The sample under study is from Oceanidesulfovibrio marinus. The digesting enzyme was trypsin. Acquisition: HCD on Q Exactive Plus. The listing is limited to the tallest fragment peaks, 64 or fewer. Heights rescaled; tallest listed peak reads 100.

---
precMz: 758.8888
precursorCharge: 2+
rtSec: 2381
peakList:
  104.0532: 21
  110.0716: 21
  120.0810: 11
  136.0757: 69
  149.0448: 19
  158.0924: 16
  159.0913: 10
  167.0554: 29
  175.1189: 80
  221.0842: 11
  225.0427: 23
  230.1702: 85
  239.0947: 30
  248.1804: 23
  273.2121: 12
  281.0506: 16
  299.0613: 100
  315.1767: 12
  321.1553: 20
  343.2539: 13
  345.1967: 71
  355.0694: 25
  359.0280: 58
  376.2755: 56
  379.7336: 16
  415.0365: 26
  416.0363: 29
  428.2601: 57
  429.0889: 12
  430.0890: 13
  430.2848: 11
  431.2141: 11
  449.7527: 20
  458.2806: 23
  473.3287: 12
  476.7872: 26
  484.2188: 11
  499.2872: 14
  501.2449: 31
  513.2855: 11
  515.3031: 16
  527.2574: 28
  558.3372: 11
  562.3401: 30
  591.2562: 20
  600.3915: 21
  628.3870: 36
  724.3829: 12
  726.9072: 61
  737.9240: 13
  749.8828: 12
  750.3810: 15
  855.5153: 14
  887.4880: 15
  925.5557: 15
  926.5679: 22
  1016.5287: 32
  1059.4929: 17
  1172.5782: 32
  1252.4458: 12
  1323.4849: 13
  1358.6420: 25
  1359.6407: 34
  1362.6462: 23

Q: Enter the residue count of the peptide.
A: Its length is 10 residues.

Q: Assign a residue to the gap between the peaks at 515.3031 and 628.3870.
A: Measured gap 113.0839 versus residue mass 113.0841: a match to leucine or isoleucine (L/I).

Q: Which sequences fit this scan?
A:
1. [TMT6plex]-DLGLMQEYYR (prob. 99%)

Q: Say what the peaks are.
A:
104.0532 → immonium M
136.0757 → immonium Y
158.0924 → y1-NH3
175.1189 → y1
230.1702 → cleaved tag
321.1553 → y2-NH3
345.1967 → b1
430.2848 → a2
458.2806 → b2
484.2188 → y3-NH3
501.2449 → y3
515.3031 → b3
600.3915 → a4
628.3870 → b4
749.8828 → p-H2O(2+)
750.3810 → p-NH3(2+)
887.4880 → b6
1016.5287 → b7
1059.4929 → y8
1172.5782 → y9

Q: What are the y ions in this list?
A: y1, y3, y8 and y9.

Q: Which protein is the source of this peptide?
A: 23S rRNA (Uracil(1939)-C(5))-methyltransferase RlmD (rlmD, A0ABX6NH68), residues 438 to 447; number of other genes with the same peptide: 1.

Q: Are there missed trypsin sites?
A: No, none.

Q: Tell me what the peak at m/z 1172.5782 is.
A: The ion observed at m/z 1172.5782 is y9. It represents the last 9 residues (LGLMQEYYR), charge 1+.